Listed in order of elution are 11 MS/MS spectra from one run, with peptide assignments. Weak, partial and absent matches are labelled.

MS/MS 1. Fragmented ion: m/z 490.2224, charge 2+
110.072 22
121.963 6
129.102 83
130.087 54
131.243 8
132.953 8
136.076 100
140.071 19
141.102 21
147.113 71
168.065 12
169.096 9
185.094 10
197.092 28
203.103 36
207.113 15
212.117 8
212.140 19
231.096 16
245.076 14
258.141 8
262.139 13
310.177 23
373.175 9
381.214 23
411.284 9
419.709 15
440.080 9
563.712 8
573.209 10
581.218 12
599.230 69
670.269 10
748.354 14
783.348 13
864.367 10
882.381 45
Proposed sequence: EDQPEAYK
Match confidence: 60%
Runners-up: anything else, probability 40%
Annotated peaks: 147.113 y1 +K | 310.177 y2 +Y | 381.214 y3 +A | 245.076 b2 +ED | 599.230 b5 +QPE | 670.269 b6 +A | 129.102 y1-H2O | 130.087 y1-NH3 | 581.218 b5-H2O | 136.076 imm(Y)

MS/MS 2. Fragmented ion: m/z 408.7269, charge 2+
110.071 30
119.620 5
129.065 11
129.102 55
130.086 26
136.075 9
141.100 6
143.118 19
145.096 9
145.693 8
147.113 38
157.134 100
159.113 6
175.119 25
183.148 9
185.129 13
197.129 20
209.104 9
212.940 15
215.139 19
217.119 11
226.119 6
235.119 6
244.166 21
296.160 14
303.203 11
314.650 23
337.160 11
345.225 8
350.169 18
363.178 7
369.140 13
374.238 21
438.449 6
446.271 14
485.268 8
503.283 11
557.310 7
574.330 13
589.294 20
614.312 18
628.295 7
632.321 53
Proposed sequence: ALEEAGVK
Match confidence: 90%
Modified residues: none
Elemental formula: C35H61N9O13
Error: +0.4 ppm
Matched intensity: 50%
From protein: Arginine deiminase (arcA, Q93K67)
Annotated peaks: 147.113 y1 +K | 303.203 y3 +GV | 374.238 y4 +A | 503.283 y5 +E | 632.321 y6 +E | 185.129 b2 +AL | 129.102 y1-H2O | 130.086 y1-NH3 | 485.268 y5-H2O | 614.312 y6-H2O | 296.160 b3-H2O | 157.134 a2 | 129.065 internal-AG

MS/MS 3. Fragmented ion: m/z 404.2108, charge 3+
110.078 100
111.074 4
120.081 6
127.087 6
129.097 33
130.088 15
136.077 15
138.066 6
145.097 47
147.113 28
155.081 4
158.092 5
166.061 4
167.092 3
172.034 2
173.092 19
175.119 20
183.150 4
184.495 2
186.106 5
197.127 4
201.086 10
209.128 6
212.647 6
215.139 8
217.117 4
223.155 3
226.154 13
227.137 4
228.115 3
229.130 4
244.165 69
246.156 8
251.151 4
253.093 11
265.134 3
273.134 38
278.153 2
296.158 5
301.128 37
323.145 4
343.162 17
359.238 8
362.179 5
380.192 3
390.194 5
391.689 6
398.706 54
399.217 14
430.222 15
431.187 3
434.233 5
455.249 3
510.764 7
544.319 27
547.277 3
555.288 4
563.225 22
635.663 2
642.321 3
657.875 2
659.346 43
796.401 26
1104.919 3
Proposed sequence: TAEIHDNAIAR
Match confidence: 99%
Modified residues: none
Elemental formula: C50H83N17O18
Error: +0.3 ppm
Matched intensity: 34%
From protein: Alkyl hydroperoxide reductase C (L292_3183, S7WRK9)
Annotated peaks: 175.119 y1 +R | 246.156 y2 +A | 359.238 y3 +I | 544.319 y5 +NA | 659.346 y6 +D | 796.401 y7 +H | 398.706 y7²⁺ | 455.249 y8²⁺ +I | 555.288 y10²⁺ +AE | 173.092 b2 +TA | 158.092 y1-NH3 | 229.130 y2-NH3 | 642.321 y6-NH3 | 390.194 y7-NH3²⁺ | 510.764 y9-H2O²⁺ | 155.081 b2-H2O | 145.097 a2 | 362.179 internal-EIH-H2O | 380.192 internal-EIH

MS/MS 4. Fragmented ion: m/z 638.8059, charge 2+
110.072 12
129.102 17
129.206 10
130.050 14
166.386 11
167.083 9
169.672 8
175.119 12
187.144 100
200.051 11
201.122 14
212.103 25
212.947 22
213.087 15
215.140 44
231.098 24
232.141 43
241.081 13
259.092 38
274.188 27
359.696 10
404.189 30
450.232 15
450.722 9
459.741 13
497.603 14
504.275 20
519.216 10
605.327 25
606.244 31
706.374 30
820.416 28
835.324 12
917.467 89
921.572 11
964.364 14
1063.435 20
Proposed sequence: EETPNTTTEVR
Match confidence: 99%
Modified residues: none
Elemental formula: C51H85N15O23
Error: +2.3 ppm
Matched intensity: 39%
From protein: Putative internalin (L292_0520, S7WJ14)
Annotated peaks: 175.119 y1 +R | 274.188 y2 +V | 504.275 y4 +TE | 605.327 y5 +T | 706.374 y6 +T | 820.416 y7 +N | 917.467 y8 +P | 259.092 b2 +EE | 450.232 y8-H2O²⁺ | 450.722 y8-NH3²⁺ | 241.081 b2-H2O | 231.098 a2

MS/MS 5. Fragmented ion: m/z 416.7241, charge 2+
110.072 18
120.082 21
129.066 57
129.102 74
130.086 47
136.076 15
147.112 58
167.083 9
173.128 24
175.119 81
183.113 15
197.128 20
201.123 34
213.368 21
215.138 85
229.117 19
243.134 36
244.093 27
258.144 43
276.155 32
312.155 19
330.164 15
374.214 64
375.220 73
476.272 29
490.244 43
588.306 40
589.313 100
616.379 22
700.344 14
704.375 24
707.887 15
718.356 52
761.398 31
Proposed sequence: AGDLTVEK
Match confidence: 99%
Modified residues: none
Elemental formula: C35H61N9O14
Error: -0.2 ppm
Matched intensity: 41%
From protein: Aconitate hydratase B (L292_1017, S7WF90)
Annotated peaks: 147.112 y1 +K | 276.155 y2 +E | 375.220 y3 +V | 476.272 y4 +T | 704.375 y6 +DL | 761.398 y7 +G | 129.066 b2 +AG | 244.093 b3 +D | 129.102 y1-H2O | 130.086 y1-NH3 | 258.144 y2-H2O | 312.155 internal-DLT-H2O | 330.164 internal-DLT

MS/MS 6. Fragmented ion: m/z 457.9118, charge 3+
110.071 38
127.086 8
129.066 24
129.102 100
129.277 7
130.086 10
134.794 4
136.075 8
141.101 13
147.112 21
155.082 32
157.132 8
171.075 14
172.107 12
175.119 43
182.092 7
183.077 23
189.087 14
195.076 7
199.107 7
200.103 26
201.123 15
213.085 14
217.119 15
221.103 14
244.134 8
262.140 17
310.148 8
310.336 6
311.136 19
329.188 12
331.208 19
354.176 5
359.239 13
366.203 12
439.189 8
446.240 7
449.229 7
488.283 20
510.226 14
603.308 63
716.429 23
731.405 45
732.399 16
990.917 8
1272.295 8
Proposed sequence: QAQEAIKDEAIR
Match confidence: 98%
Modified residues: none
Elemental formula: C57H98N18O21
Error: -1.3 ppm
Matched intensity: 38%
From protein: Small ribosomal subunit protein uS2 (rpsB, Q831U9)
Annotated peaks: 175.119 y1 +R | 359.239 y3 +AI | 488.283 y4 +E | 603.308 y5 +D | 731.405 y6 +K | 366.203 y6²⁺ | 200.103 b2 +QA | 182.092 b2-H2O | 183.077 b2-NH3 | 310.148 b3-H2O | 311.136 b3-NH3 | 439.189 b4-H2O | 510.226 b5-H2O | 172.107 a2

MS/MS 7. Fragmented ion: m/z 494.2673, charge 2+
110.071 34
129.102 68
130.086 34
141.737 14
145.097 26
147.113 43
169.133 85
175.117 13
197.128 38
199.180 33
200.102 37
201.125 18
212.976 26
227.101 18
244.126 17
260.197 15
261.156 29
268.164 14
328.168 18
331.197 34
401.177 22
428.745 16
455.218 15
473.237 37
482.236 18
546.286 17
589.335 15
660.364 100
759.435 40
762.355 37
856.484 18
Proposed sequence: MPVAGGNTIK
Match confidence: 95%
Modified residues: none
Elemental formula: C42H74N12O13S
Error: -1.9 ppm
Matched intensity: 40%
Annotated peaks: 147.113 y1 +K | 260.197 y2 +I | 589.335 y6 | 660.364 y7 +A | 759.435 y8 +V | 856.484 y9 +P | 428.745 y9²⁺ | 328.168 b3 +MPV | 129.102 y1-H2O | 130.086 y1-NH3 | 268.164 internal-PVA

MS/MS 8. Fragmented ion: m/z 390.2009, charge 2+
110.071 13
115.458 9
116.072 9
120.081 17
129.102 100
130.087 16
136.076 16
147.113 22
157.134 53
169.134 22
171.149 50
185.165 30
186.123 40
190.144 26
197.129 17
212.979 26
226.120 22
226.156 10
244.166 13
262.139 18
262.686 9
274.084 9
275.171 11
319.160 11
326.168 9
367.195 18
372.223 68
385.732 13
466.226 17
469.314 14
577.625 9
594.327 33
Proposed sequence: no confident match

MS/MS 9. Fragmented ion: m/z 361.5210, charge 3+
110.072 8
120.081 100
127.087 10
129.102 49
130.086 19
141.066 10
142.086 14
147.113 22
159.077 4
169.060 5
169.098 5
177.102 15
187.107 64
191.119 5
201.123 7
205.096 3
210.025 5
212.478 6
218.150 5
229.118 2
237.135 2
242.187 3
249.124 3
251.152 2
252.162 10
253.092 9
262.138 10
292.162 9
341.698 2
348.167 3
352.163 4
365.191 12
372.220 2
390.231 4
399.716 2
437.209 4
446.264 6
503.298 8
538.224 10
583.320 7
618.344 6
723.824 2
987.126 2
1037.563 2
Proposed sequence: DVADVHDIAK
Match confidence: 90%
Modified residues: none
Elemental formula: C46H75N13O17
Error: +0.7 ppm
Matched intensity: 42%
Annotated peaks: 147.113 y1 +K | 218.150 y2 +A | 446.264 y4 +DI | 583.320 y5 +H | 292.162 y5²⁺ | 341.698 y6²⁺ +V | 129.102 y1-H2O | 130.086 y1-NH3 | 201.123 y2-NH3 | 187.107 a2 | 352.163 internal-DVH | 110.072 imm(H)

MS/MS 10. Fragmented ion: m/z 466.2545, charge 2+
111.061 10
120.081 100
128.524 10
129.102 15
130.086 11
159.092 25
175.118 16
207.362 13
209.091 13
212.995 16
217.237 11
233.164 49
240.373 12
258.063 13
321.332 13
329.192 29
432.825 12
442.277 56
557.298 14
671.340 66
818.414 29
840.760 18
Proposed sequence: LFNDLGPR
Match confidence: 99%
Modified residues: none
Elemental formula: C42H66N12O12
Error: +2.3 ppm
Matched intensity: 65%
From protein: Large ribosomal subunit protein bL17 (rplQ, Q839D8)
Annotated peaks: 175.118 y1 +R | 329.192 y3 +GP | 442.277 y4 +L | 557.298 y5 +D | 671.340 y6 +N | 818.414 y7 +F | 233.164 a2 | 120.081 imm(F)

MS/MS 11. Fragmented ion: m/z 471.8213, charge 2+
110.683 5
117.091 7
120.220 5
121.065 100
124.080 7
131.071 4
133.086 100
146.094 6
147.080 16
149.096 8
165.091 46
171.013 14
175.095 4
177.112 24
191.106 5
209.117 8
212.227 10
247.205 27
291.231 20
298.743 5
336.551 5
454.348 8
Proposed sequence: unassigned

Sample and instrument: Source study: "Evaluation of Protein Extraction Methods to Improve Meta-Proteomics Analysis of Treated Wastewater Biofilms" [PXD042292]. Lysis at 99 °C in method-specific buffer, TCA precipitation, acetone washes, urea resuspension, FASP trypsin digestion, C18 desalting; nanoLC on PepMap C18 (98 min gradient), Q Exactive HF, DDA top-20 HCD. Proteolysis: trypsin. Instrument: Q Exactive HF.